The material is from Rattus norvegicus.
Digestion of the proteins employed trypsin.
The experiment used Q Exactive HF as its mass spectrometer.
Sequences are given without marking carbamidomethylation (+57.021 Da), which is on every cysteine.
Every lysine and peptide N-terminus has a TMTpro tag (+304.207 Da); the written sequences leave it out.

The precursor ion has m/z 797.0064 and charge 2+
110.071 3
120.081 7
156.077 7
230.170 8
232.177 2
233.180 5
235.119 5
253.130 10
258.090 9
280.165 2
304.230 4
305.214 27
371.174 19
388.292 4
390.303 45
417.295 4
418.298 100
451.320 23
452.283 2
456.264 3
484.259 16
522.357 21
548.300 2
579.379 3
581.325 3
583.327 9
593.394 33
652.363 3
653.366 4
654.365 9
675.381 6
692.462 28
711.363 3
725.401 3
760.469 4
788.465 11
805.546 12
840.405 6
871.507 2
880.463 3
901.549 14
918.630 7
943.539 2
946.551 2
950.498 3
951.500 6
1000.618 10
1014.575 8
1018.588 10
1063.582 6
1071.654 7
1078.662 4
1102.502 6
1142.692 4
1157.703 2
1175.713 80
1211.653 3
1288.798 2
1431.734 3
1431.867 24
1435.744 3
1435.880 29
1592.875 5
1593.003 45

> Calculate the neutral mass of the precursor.
Take the m/z, subtract 1.00728, multiply what remains by 2, and you get 1591.998 Da.

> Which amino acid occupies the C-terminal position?
That is lysine (K).

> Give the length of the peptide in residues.
9 amino acid residues.

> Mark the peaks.
451.320 y1 +K | 522.357 y2 +A | 593.394 y3 +A | 692.462 y4 +V | 805.546 y5 +I | 918.630 y6 +L | 1078.662 y7 +C | 1175.713 y8 +P | 418.298 b1 +I | 675.381 b3 +PC | 788.465 b4 +L | 901.549 b5 +I | 1000.618 b6 +V | 1071.654 b7 +A | 1142.692 b8 +A | 390.303 a1 | 760.469 a4 | 1593.003 precursor | 258.090 PC internal | 371.174 PCL internal | 484.259 PCLI internal | 583.327 PCLIV internal | 654.365 PCLIVA internal | 305.214 tag ion

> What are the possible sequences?
IPCLIVAAK
Assignment confidence: confident